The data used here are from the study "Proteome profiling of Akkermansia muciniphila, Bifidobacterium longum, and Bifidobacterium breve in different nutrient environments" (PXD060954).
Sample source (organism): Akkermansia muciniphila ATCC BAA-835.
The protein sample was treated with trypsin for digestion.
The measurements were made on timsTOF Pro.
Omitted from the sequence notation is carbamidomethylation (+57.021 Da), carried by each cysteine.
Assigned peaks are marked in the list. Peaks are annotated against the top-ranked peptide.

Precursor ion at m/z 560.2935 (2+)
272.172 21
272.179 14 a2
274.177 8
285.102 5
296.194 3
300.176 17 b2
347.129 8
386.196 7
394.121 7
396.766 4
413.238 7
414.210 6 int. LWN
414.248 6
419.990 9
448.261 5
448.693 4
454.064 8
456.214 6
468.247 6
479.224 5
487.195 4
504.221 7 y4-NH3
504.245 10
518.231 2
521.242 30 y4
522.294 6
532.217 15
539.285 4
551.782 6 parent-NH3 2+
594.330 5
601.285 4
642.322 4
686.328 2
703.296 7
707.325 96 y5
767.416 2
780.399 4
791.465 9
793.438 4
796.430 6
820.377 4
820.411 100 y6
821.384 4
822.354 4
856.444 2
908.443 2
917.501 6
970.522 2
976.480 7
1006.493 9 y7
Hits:
- LWLWNMTR (0.95)
Chemical formula: C53H78N14O11S; Theoretical neutral mass: 1118.5695 Da; Intensity explained: 54%; Backbone bonds with an ion: 4 of 7; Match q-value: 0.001; From protein: RNA polymerase, sigma-24 subunit, ECF subfamily (Amuc_1517, B2ULF1); Location: 97-104; Organism: Akkermansia muciniphila; Observed mass: 1118.572 Da; Order not fixed by the main ion series: N5-R8